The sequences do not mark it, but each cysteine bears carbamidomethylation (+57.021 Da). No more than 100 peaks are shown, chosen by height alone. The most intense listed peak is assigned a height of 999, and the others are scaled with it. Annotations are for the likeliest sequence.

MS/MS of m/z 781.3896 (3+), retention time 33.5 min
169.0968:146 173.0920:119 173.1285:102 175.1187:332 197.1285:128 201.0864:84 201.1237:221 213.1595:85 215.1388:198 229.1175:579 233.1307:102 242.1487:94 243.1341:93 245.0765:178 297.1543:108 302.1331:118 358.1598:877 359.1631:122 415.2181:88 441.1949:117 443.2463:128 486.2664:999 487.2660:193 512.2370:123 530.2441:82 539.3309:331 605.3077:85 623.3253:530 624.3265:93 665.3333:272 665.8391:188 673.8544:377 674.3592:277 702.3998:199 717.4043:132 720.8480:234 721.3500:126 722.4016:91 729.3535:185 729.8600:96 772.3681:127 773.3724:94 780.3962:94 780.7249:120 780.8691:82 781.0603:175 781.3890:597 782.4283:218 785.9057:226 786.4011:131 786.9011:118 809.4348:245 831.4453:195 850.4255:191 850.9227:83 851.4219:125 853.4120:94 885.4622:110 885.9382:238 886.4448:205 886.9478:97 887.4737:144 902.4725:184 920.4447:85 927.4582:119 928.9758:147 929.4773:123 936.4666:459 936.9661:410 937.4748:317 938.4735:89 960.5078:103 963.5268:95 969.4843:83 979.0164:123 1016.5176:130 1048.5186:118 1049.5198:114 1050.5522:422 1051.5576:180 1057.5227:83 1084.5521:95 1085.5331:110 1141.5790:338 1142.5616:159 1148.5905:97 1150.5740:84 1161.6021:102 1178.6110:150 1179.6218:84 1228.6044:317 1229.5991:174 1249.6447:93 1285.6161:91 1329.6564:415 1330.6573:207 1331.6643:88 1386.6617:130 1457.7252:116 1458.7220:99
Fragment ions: 486.2664 y4 | 358.1598 b3 | 781.3890 parent^3 | 229.1175 b2 | 623.3253 y5 | 936.4666 y17^2 | 1329.6564 y12 | 936.9661 y17^2 isotope | 1141.5790 y10 | 175.1187 y1 | 937.4748 y17^2 2nd isotope | 1228.6044 y11 | 665.3333 y12^2 | 809.4348 y7 | 885.9382 y16^2 | 720.8480 y13-17^2 | 785.9057 y14^2 | 201.1237 a2 | 1330.6573 y12 isotope | 886.4448 y16^2 isotope | 215.1388 internal IT | 487.2660 y4 isotope | 850.4255 y15^2 | 665.8391 y12^2 isotope | 729.3535 y13^2 | 245.0765 internal DE | 1229.5991 y11 isotope | 786.4011 y14^2 isotope | 197.1285 internal PV | 772.3681 b7 | 721.3500 y13-17^2 isotope | 851.4219 y15^2 2nd isotope | 359.1631 b3 isotope | 927.4582 y17-18^2 | 173.0920 internal TA | 786.9011 y14^2 2nd isotope | 302.1331 internal TAE | 1048.5186 y19-18^2 | 1457.7252 y13 | 885.4622 b8 | 1458.7220 y13 isotope | 886.9478 y16^2 2nd isotope | 729.8600 y13^2 isotope | 1084.5521 y9 | 773.3724 b7 isotope | 242.1487 internal LQ | 624.3265 y5 isotope | 243.1341 internal EI | 722.4016 y6 | 415.2181 internal EITA | 1331.6643 y12 2nd isotope | 605.3077 y5-18 | 920.4447 y8-17 | 201.0864 internal AE | 1057.5227 y19^2 | 850.9227 y15^2 isotope
Best hit: IDEITAELQTSGFQSVHPVDR, 0.99
Modified residues: none | Elemental formula: C101H160N28O36 | Monoisotopic mass: 2341.1550 Da | Precursor error: -3.4 ppm | Share of listed intensity explained: 66% | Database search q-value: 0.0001 | Residues whose order the peaks leave open: I1-D2, F13-Q14, P18-D20

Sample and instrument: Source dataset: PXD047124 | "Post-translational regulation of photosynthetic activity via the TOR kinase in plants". The sample was obtained from Nicotiana benthamiana. Recorded for this sample: material: leaf; treatment: biotin labelling; extract: streptavidin enrichment of biotinylated proteins. Proteins were proteolysed with trypsin. Instrument: Q Exactive; fragmentation: HCD.